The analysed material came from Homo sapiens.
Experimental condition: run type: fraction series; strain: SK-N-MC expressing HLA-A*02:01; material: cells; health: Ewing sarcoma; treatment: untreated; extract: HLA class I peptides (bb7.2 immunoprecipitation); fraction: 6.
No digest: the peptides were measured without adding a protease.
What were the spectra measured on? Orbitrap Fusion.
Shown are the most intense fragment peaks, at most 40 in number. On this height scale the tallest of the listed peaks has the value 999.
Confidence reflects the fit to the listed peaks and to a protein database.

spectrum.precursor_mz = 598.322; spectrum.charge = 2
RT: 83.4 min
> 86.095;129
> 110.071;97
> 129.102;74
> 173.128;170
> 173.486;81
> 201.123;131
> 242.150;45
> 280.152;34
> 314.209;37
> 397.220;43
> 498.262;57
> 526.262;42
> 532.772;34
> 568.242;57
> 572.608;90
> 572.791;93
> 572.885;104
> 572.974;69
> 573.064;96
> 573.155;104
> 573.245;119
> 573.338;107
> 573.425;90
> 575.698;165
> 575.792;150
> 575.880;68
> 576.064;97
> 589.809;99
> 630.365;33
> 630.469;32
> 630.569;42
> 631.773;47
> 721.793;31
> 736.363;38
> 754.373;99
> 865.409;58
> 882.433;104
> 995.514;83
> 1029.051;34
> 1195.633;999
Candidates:
1. SLLQEVEHQL, confident, 99%
Modified residues: none; Elemental formula: C52H86N14O18; Matched intensity: 55%; Bonds covered: 6 of 9; Protein match: E3 ubiquitin-protein ligase TRIM37 (TRIM37, O94972); Protein positions: 220-229; Taxon: Homo sapiens; Residues whose order the peaks leave open: S1-L2, E5-V6, H8-Q9
Fragment assignments: imm(L/I) 86.095; imm(H) 110.071; a2 173.128; b2 201.123; y2-H2O 242.150; b3 314.209; y3 397.220; y8++ 498.262; y4 526.262; b9++ 532.772; precursor-NH3++ 589.809; y6-H2O 736.363; y6 754.373; y7-NH3 865.409; y7 882.433; y8 995.514; precursor 1195.633